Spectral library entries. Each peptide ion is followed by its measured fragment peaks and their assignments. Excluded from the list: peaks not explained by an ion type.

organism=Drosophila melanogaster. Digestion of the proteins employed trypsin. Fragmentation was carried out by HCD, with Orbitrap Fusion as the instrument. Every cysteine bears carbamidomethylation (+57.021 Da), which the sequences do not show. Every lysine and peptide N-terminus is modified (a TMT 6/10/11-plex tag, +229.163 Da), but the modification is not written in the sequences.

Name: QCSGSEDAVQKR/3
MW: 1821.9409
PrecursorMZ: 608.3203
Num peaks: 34
133.043 6 C(cam) immonium
158.092 5 y1-NH3
175.119 38 y1
230.170 68 tag ion
330.233 14 a1
358.229 19 b1
415.774 100 y5²⁺
473.287 21 y6²⁺
486.323 7 int(QK)
490.265 5 a2
515.350 15 y2-NH3
518.259 18 b2
602.318 6 precursor-H2O³⁺
605.290 14 b3
643.408 20 y3-NH3
653.352 6 y10²⁺
660.436 6 y3
662.311 18 b4
724.854 6 y11-NH3²⁺
733.366 32 y11²⁺
742.478 8 y4-NH3
749.343 18 b5
813.514 5 y5-NH3
830.539 12 y5
878.387 11 b6
928.540 5 y6-NH3
945.567 6 y6
993.414 52 b7
1064.451 23 b8
1163.517 7 b9
1218.660 7 y9
1291.569 6 b10
1305.690 8 y10
1465.722 9 y11
Posterior probability: 99%

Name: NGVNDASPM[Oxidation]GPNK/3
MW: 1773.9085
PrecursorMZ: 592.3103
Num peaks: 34
155.081 4 int(GP)
217.100 4 int(PM[Oxidation]-CO)
230.077 7 int(ND)
230.170 89 tag ion
245.095 29 int(PM[Oxidation])
285.675 4 y3-NH3²⁺
294.189 19 y3²⁺
302.116 8 int(PM[Oxidation]G)
322.699 4 y4²⁺
344.212 11 b1
364.218 8 y5-CH4SO²⁺
376.275 78 y1
396.217 5 y5²⁺
401.234 23 b2
412.744 14 y6-CH4SO²⁺
444.744 17 y6²⁺
472.307 13 a3
473.290 5 y2-NH3
490.318 24 y2
500.302 32 b3
587.371 42 y3
614.345 20 b4
627.366 4 y4-NH3
644.392 91 y4
712.346 8 b5-NH3
727.429 25 y5-CH4SO
729.372 100 b5
772.414 6 a6
791.428 7 y5
800.409 37 b6
824.481 13 y6-CH4SO
859.446 22 a7
869.430 17 b7-H2O
887.441 29 b7
Posterior probability: 99%

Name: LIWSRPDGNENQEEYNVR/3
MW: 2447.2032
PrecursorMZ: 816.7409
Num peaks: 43
112.087 17 R-NH3 immonium
136.075 42 Y immonium
158.092 11 y1-NH3
159.091 22 W immonium
175.119 81 y1
213.087 11 int(PD)
230.169 81 tag ion
257.160 12 y2-NH3
274.187 17 y2
278.113 11 int(YN)
315.258 31 a1
343.254 47 b1
371.203 18 y3-NH3
388.229 13 y3
443.279 22 b5²⁺
456.338 50 b2
549.318 100 b7²⁺
551.293 40 y4
634.850 19 b9²⁺
642.417 23 b3
680.335 39 y5
699.371 26 b10²⁺
729.450 16 b4
756.392 30 b11²⁺
809.379 24 y6
811.068 12 precursor-NH3³⁺
820.422 24 b12²⁺
868.525 32 b5-NH3
884.943 38 b13²⁺
937.436 20 y7
940.954 9 b14-NH3²⁺
949.464 37 b14²⁺
996.943 16 y16²⁺
1034.452 11 y8-NH3
1051.480 29 y8
1053.483 27 y17²⁺
1088.017 14 b16²⁺
1097.627 9 b7
1180.521 9 y9
1334.557 9 y11-NH3
1351.584 98 y11
1546.641 10 y13-NH3
1563.664 51 y13
Posterior probability: 99%